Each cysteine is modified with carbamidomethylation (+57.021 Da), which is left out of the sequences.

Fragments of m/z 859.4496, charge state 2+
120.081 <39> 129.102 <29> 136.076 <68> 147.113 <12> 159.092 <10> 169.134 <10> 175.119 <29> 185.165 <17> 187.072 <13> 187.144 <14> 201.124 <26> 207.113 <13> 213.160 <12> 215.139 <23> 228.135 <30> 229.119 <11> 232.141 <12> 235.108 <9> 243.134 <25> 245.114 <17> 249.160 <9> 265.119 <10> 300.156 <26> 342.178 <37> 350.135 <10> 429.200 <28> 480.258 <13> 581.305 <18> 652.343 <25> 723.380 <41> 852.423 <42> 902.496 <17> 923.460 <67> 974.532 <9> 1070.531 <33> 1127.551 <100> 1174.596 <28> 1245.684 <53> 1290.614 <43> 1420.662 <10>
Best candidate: LNNMPFVAESLVVER
Assignment confidence: 0.90
Other contenders: nothing close
Chemical formula: C76H124N20O23S
Calculated mass: 1716.8869 Da
Precursor mass error: -1.3 ppm
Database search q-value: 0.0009
Neutral mass: 1716.885 Da
Order not shown by the fragments: L1-N2, P5-V7, A8-E14
Ions assigned: {"120.081": "imm(F)", "175.119": "y1", "228.135": "b2", "342.178": "b3", "902.496": "y8", "1245.684": "y11"}

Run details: The proteins had been digested by trypsin. MS2 spectra: HCD, acquired on Orbitrap Fusion Lumos.